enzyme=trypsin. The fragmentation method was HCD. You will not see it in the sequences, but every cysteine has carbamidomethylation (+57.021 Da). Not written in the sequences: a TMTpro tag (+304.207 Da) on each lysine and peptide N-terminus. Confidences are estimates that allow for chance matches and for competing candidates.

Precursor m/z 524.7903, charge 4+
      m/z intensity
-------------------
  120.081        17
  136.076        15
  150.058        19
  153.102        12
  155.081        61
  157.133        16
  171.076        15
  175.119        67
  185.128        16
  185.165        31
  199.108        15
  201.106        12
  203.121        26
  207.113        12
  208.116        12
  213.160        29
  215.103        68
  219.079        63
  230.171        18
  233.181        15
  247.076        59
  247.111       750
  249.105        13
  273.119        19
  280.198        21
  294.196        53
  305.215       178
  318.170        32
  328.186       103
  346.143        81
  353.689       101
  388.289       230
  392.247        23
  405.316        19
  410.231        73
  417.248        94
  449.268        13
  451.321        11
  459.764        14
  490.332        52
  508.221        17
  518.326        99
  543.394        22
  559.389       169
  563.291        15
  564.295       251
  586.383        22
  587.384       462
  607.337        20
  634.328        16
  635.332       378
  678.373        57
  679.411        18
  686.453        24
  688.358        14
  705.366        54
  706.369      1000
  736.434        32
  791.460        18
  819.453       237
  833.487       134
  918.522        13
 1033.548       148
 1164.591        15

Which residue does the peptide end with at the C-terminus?
It is methionine (M).

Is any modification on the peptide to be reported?
No, there is none to report.

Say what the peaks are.
y1: 150.058
y2: 247.111
y3: 679.411
y4: 736.434
y5: 833.487
y5^2+: 417.248
b1: 392.247
b2: 449.268
b3: 564.295
b4: 635.332
b5: 706.369
b6: 819.453
b7: 918.522
b8: 1033.548
b9: 1164.591
b5-18: 688.358
a4: 607.337
a5: 678.373
a6: 791.460
internal PG: 155.081
internal AI-28: 157.133
internal AI: 185.128
internal IV-28: 185.165
internal IV: 213.160
internal VD: 215.103
internal DM-28: 219.079
internal DM: 247.076
internal IVD: 328.186
internal VDM: 346.143
internal GK: 490.332
internal PGK: 587.384
internal VPGK: 686.453
intact tag: 305.215

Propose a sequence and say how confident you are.
1) SGDAAIVDMVPGKPM (prob. 0.99)